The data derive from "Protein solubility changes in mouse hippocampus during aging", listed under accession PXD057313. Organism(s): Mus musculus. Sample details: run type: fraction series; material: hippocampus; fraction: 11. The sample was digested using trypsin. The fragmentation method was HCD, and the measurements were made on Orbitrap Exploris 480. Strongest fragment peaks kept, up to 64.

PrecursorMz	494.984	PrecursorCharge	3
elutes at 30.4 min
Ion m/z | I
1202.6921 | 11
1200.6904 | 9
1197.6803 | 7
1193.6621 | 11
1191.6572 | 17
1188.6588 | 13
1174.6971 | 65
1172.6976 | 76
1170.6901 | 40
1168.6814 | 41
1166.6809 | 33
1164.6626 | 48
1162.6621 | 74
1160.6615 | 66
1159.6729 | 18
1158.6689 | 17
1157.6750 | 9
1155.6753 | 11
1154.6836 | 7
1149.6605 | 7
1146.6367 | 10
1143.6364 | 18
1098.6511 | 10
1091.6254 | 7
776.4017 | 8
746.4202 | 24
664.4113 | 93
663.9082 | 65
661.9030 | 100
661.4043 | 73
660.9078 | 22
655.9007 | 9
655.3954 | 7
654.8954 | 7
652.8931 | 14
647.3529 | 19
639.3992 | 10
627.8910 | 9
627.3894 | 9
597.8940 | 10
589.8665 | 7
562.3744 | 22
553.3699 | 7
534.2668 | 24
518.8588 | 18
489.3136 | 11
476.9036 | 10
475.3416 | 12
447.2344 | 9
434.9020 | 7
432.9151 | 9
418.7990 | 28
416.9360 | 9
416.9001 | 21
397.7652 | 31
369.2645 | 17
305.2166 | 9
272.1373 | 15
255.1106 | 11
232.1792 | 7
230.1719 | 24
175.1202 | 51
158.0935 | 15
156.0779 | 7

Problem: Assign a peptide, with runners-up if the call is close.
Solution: [TMTpro]-K[TMTpro]VISSANR (99%)

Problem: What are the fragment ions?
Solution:
175.12 y1
418.80 b2++
534.27 y5
746.42 y7
562.37 b5++
647.35 y6
518.86 b4++
369.26 b1++
272.14 y2-NH3
158.09 y1-NH3
475.34 b3++
597.89 b6++
305.22 cleaved tag
447.23 y4
553.37 b5-H2O++

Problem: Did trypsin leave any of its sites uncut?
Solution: n = 1; after K1.

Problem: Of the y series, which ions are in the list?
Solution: y1, y4, y5, y6 and y7.

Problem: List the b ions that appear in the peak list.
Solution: b1, b2, b3, b4, b5 and b6.

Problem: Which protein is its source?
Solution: Large ribosomal subunit protein uL2 (Rpl8, P62918), residues 156 to 163 (not unique: other genes encoding it, 1).